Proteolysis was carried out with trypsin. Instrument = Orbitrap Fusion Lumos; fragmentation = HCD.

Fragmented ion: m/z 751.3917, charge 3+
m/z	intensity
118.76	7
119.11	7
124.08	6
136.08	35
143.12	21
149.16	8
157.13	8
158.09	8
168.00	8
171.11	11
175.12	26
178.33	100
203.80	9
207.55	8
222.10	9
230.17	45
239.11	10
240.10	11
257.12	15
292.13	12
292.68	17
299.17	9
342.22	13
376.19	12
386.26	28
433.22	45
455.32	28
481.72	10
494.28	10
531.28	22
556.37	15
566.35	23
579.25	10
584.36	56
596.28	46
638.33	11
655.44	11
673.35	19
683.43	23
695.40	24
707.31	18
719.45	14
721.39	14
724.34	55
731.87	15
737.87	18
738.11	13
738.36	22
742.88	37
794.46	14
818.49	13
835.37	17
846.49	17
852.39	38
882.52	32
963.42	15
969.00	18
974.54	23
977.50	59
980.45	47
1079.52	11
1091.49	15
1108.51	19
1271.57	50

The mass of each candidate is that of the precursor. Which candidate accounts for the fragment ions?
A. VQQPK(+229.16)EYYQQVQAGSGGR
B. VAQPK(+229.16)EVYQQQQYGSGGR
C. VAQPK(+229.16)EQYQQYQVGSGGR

B
Matched b and y ions per candidate: 3 for A, 13 for B and 8 for C.

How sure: 99%
Assigned peaks: 136.08 = Y immonium; 143.12 = a2; 158.09 = y1-17; 171.11 = b2; 175.12 = y1; 230.17 = cleaved tag; 257.12 = internal-QQ; 292.13 = internal-YQ; 299.17 = b3; 376.19 = y4; 433.22 = y5; 455.32 = internal-PK(+229.16); 481.72 = y9-18^2; 566.35 = internal-PK(+229.16)E-18; 579.25 = y6-17; 584.36 = internal-PK(+229.16)E; 596.28 = y6; 683.43 = internal-PK(+229.16)EV; 707.31 = y7-17; 724.34 = y7; 835.37 = y8-17; 846.49 = internal-PK(+229.16)EVY; 852.39 = y8; 882.52 = b6; 963.42 = y9-17; 977.50 = y15^2; 980.45 = y9; 1091.49 = y10-17; 1108.51 = y10; 1271.57 = y11